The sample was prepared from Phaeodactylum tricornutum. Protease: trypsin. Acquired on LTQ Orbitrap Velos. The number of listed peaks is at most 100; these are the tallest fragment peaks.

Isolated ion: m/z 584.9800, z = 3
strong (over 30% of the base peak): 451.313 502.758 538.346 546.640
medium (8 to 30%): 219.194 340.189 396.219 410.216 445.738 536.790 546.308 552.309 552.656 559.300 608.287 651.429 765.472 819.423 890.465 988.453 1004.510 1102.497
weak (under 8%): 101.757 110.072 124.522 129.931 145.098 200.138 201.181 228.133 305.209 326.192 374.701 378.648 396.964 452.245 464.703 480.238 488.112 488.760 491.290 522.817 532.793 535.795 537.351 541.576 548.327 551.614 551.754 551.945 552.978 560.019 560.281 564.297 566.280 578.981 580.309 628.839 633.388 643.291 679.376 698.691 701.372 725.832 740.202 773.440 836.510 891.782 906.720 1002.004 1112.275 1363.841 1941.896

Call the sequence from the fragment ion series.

With m/z 584.9800 and charge 3+, the precursor has a neutral mass of 1751.918 Da.

y fragments, read from the C-terminus, starting with one water and one proton (19.018):
y1 451.313: +432.295 = K(+304.21)
y2 538.346: +87.033 = S
y3 651.429: +113.083 = L/I
y4 765.472: +114.043 = N
y5 836.510: +71.038 = A
The whole peptide (MH+) lies 916.42 above the last y ion, matching a gap, left open

From the N-terminus, the b series, with one proton (1.007) as its origin:
b1 452.245: +451.238 = M(+15.99) with the terminal +304.21
b2 566.280: +114.035 = N
b3 679.376: +113.096 = L/I
b? 988.453: +309.077 = a gap, left open
b? 1102.497: +114.044 = N
From the final b ion to the full peptide (MH+, water subtracted): 632.42 = a gap, left open

The complement of y 836.510 lies 238.05 from b 679.376: a gap, left open

Result: [+304.2054]-M[+15.9949]NL<gap 238.05>ANLSK[+304.2054], incomplete where a mass is shown. Mass does not tell L from I, so L stands for either.

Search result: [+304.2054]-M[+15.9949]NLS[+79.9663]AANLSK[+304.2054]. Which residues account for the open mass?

Gap 238.05 -> S[+79.9663]A (238.035)
Calculated mass 1751.910 Da; observed 1751.918 Da.

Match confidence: 99%
Fragment matches:
* 538.35 = y2
* 451.31 = y1
* 651.43 = y3
* 765.47 = y4
* 1004.51 = b7-H3PO4
* 552.31 = precursor-H3PO4³⁺
* 890.47 = b6-H3PO4
* 819.42 = b5-H3PO4
* 1102.50 = b7
* 988.45 = b6
* 452.25 = b1
* 305.21 = cleaved tag
* 566.28 = b2
* 679.38 = b3
* 836.51 = y5
* 578.98 = precursor-H2O³⁺